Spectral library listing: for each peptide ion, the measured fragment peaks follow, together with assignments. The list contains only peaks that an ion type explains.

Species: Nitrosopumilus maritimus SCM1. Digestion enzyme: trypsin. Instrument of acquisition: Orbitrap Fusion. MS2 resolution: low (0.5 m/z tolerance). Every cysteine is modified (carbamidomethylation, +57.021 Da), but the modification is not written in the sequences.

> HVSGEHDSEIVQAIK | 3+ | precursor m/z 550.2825
147.1 45 y1
209.2 63 a2
237.2 53 b2
260.2 27 y2
324.1 53 b3 or b6^2+
331.2 34 y3
381.7 58 b7^2+
425.3 44 b8^2+
444.3 74 y8^2+
489.7 81 b9^2+
510.3 75 b5
511.3 20 b5 isotope
544.6 42 precursor-H2O^3+
546.2 100 b10^2+
558.4 38 y5
559.3 14 y5 isotope
595.8 38 b11^2+
659.8 25 b12^2+
663.3 22 y12^2+
671.4 31 y6
672.4 16 y6 isotope
695.3 35 b13^2+
706.9 49 y13^2+
756.4 19 y14^2+
800.6 27 y7
849.4 19 b8
887.5 48 y8
978.4 14 b9
1002.6 38 y9
1003.7 28 y9 isotope
Confidence in the match: 99%

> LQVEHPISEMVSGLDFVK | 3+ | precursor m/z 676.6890
147.1 10 y1
214.2 4 a2
242.1 23 b2
246.2 9 y2
393.3 6 y3
508.4 10 y4
508.7 9 b9-NH3^2+ or b9-H2O^2+
517.3 11 b9^2+
582.9 4 b10^2+
607.3 8 b5
621.4 10 y5
747.4 4 y7-H2O
765.5 100 y7
766.5 42 y7 isotope
779.9 7 y14^2+
844.4 5 y15^2+
864.5 32 y8
865.5 17 y8 isotope
886.5 5 b8-H2O
893.9 24 y16^2+
904.5 5 b8
995.5 12 y9
996.6 6 y9 isotope
1015.6 9 b9-H2O
1016.6 6 b9-H2O isotope
1033.6 34 b9
1034.5 20 b9 isotope
1164.6 39 b10
1165.6 18 b10 isotope
1211.6 20 y11
1212.7 8 y11 isotope
1263.7 7 b11
1324.7 4 y12
1421.8 30 y13
1422.8 13 y13 isotope
Confidence in the match: 99%

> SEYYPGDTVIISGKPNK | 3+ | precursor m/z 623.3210
147.1 5 y1
189.1 31 a2
217.1 57 b2
261.2 4 y2
353.2 8 y10^3+
358.2 25 y3
359.3 4 y3 isotope
362.2 5 b3-H2O
380.2 28 b3
381.2 3 b3 isotope
543.4 8 y5
586.4 3 y11^2+
614.9 6 y12^2+
630.4 31 y6
631.4 8 y6 isotope
663.4 100 y13^2+ or b12^2+
679.3 4 b6-H2O
743.5 31 y7
744.4 10 y7 isotope
744.9 21 y14^2+
856.6 28 y8
857.6 20 y8 isotope
913.5 4 b8
955.6 5 y9
956.7 4 y9 isotope
1056.7 4 y10
1228.7 6 y12
1229.8 5 y12 isotope
1325.8 17 y13
1326.9 6 y13 isotope
Confidence in the match: 99%

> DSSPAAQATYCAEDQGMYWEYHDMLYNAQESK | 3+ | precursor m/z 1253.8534
272.1 25 b3-H2O
363.3 43 y3
458.3 24 b5
511.3 37 b6-H2O
562.4 22 y5
639.2 24 b7-H2O
676.4 42 y6
703.4 21 y16^3+
839.4 22 y7
907.6 30 y14^2+
923.5 100 y22^3+
1083.0 51 y17^2+
1083.5 23 y9
1152.5 52 b11
1157.8 75 y29^3+
1198.6 24 y10
1205.6 83 b12-H2O
1206.6 24 b12-H2O isotope
1305.0 33 y21^2+
1335.7 77 y11
1336.7 35 y11 isotope
1384.6 23 y22^2+
1466.1 35 y23^2+
1552.6 73 y25^2+
Confidence in the match: 98%